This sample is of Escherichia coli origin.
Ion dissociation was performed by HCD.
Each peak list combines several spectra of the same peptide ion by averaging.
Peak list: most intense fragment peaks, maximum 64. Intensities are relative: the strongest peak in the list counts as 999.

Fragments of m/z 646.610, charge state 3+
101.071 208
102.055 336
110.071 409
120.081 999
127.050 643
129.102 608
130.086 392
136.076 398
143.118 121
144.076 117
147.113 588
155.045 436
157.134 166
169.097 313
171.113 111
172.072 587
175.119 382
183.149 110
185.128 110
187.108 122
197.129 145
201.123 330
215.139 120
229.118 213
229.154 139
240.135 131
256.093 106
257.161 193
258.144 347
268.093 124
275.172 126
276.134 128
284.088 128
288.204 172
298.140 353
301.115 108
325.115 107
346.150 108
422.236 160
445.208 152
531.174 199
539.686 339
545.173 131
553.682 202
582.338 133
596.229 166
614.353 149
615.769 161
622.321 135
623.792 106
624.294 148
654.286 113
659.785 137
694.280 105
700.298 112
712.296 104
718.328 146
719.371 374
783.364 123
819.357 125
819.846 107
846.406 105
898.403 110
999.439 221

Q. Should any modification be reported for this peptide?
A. Yep: a potassium ion in place of a proton on E10.

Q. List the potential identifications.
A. GNESDVYSSEIPAEFQK with a potassium ion in place of a proton (+37.956 Da); the site is not settled
Estimated confidence: confident

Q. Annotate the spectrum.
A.
101.071 imm. Q
102.055 imm. E
120.081 imm. F
129.102 y1-H2O+
130.086 y1-NH3+
136.076 imm. Y
144.076 a2+
147.113 y1+
155.045 b2-NH3+
172.072 b2+
257.161 y2-H2O+
258.144 y2-NH3+
275.172 y2+
284.088 b3-NH3+
298.140 int. PAE
301.115 b3+
422.236 y3+
445.208 int. PAEF
622.321 y5+
659.785 y11-H2O++
718.328 y12++
719.371 y6+
819.357 y14++
819.846 y14++ 13C
999.439 y8+

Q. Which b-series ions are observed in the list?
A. b2 and b3.

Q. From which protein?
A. Valine--tRNA ligase (valS, P07118), residues 318 to 334.